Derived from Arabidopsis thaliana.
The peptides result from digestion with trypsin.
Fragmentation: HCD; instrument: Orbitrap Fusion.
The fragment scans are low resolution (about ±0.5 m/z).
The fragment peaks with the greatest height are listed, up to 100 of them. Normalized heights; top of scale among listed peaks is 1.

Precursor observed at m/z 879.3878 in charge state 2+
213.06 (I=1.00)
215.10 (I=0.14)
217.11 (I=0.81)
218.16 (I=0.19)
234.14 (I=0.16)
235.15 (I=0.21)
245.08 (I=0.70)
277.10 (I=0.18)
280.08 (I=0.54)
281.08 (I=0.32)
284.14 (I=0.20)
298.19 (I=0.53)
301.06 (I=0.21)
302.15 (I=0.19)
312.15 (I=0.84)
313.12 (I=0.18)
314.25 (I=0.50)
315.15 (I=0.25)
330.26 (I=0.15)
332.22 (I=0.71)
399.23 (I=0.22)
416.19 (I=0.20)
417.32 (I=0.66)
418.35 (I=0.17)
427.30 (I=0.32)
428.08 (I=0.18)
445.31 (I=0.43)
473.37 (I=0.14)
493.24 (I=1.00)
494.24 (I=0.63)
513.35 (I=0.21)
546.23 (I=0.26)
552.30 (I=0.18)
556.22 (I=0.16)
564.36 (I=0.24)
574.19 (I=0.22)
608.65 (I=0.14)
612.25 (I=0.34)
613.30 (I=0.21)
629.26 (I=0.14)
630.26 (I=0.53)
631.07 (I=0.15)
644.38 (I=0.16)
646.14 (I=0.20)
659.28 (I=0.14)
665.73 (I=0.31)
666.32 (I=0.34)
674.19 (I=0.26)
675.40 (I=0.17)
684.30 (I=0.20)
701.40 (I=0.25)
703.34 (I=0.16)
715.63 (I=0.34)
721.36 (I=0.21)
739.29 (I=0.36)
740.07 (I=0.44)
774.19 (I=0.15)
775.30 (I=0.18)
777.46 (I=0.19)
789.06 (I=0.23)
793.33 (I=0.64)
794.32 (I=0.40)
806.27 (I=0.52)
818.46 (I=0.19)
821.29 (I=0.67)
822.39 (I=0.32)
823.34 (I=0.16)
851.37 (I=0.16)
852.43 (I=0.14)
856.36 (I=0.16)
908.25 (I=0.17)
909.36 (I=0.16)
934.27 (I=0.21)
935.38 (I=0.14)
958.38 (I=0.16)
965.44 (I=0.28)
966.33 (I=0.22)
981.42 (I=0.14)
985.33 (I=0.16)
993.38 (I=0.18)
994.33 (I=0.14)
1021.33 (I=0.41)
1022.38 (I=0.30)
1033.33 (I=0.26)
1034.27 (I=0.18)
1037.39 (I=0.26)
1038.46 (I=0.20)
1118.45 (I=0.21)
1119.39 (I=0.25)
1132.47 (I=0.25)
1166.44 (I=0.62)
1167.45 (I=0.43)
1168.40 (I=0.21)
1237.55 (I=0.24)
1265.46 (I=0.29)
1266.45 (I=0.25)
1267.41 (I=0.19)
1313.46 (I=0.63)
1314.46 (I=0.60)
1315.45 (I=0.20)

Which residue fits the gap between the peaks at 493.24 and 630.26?
The step is 137.02; histidine (H) has residue mass 137.06 and matches it.

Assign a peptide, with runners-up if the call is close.
FPSLFEEDYHPDVY (firm)

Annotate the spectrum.
* 217.11 = a2
* 245.08 = b2
* 332.22 = b3
* 427.30 = b4-H2O
* 445.31 = b4
* 493.24 = y4
* 564.36 = a5
* 574.19 = b5-H2O
* 630.26 = y5
* 631.07 = y5 13C
* 703.34 = b6-H2O
* 721.36 = b6
* 739.29 = b12++
* 775.30 = y6-H2O
* 793.33 = y6
* 794.32 = y6 13C
* 908.25 = y7
* 965.44 = b8
* 966.33 = b8 13C
* 1037.39 = y8
* 1038.46 = y8 13C
* 1166.44 = y9
* 1167.45 = y9 13C
* 1237.55 = a10
* 1265.46 = b10
* 1266.45 = b10 13C
* 1313.46 = y10
* 1314.46 = y10 13C

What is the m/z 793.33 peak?
m/z 793.33 is identified as y6, representing the last 6 residues (YHPDVY), charge 1+.